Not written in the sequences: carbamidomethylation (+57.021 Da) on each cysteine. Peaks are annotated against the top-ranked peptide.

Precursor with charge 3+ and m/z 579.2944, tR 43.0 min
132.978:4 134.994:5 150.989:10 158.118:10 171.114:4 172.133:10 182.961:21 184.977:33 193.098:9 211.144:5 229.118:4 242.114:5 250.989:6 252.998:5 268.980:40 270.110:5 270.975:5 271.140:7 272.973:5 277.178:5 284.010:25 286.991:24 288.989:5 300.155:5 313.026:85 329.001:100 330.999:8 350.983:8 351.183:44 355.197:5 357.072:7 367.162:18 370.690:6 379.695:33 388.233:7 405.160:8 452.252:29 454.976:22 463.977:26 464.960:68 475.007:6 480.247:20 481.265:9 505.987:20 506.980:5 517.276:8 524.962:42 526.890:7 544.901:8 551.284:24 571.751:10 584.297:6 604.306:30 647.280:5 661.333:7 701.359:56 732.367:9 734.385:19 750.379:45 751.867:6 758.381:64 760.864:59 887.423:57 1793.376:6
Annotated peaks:
- y3, 388.233
- y4, 517.276
- y5, 604.306
- y6, 701.359
- y6 2+, 351.183
- y7, 758.381
- y7 2+, 379.695
- y8, 887.423
- b3, 270.110
- b4, 367.162
- b5, 480.247
- b6, 551.284
- b8, 750.379
- y7-H2O 2+, 370.690
- y11-H2O 2+, 584.297
- b7-H2O, 661.333
- b8-H2O, 732.367
- a3, 242.114
- a5, 452.252
- AQA internal, 271.140
- AVE internal, 300.155
Best match: (pyro)-QGTPLAQAVEGPSENVR (99%)
Modified residues: cyclisation to pyroglutamate on the N-terminus; Chemical formula: C73H118N22O27; Error: +4.4 ppm; Protein match: Cytochrome b-c1 complex subunit 1, mitochondrial (UQCRC1, P31930)

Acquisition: The sample material stems from Homo sapiens. MS2 fragmentation method: HCD.